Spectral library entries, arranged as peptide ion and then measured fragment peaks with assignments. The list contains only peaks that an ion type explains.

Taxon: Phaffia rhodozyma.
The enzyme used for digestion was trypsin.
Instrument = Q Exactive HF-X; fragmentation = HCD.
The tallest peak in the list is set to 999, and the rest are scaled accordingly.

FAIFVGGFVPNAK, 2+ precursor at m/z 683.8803
120.081   221 immonium F
129.102   18 y1-H2O
147.113   19 y1
185.129   20 internal AI
191.118   133 a2
212.103   292 internal PN
218.150   37 y2
219.113   465 b2
219.149   82 internal FV-CO
233.165   106 internal IF-CO
247.144   60 internal FV
261.160   101 internal IF
262.118   49 internal GGF
283.140   76 internal PNA
332.196   350 b3
360.228   22 internal IFV
361.187   59 internal FVGG
411.234   44 y4-H2O
412.218   77 y4-NH3
429.245   999 y4
431.264   37 internal AIFV
451.270   66 a4
479.265   57 b4
528.314   79 y5
675.380   39 y6
732.404   100 y7
789.425   492 y8
888.493   234 y9
1035.562   193 b10
1148.648   30 y11
Reliability: 0.99

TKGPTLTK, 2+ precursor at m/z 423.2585
129.102   999 y1-H2O
130.086   203 y1-NH3
147.113   378 y1
212.139   58 b2-H2O
230.150   149 b2
248.160   100 y2
372.734   119 y7++
559.346   71 y5
598.357   82 b6
616.366   763 y6
Reliability: 0.99

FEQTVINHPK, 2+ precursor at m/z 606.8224
110.072   366 immonium H
120.081   999 immonium F
129.102   504 y1-H2O
244.166   336 y2
249.123   816 a2
277.118   263 b2
405.177   295 b3
459.760   259 y8-H2O++
460.255   259 y8-NH3++
495.266   306 y4
707.419   354 y6
808.465   447 y7
Reliability: 0.99

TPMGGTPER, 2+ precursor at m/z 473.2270
171.113   298 a2
175.119   248 y1
199.108   221 b2
312.137   49 b3-H2O
374.175   42 y7++
384.187   61 y3-NH3
401.212   122 y3
413.697   49 y8-H2O++
422.702   498 y8++
464.220   43 prec-H2O++
559.283   128 y5
616.305   999 y6
747.345   755 y7
844.400   55 y8
Reliability: 0.99

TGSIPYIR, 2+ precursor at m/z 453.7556
131.082   72 a2
158.092   100 y1-NH3
159.076   171 b2
175.119   779 y1
228.098   229 b3-H2O
246.108   235 b3
274.663   106 y4++
288.202   115 y2
531.295   56 y4-NH3
548.319   999 y4
661.404   70 y5
748.434   127 y6
805.458   84 y7
Reliability: 0.99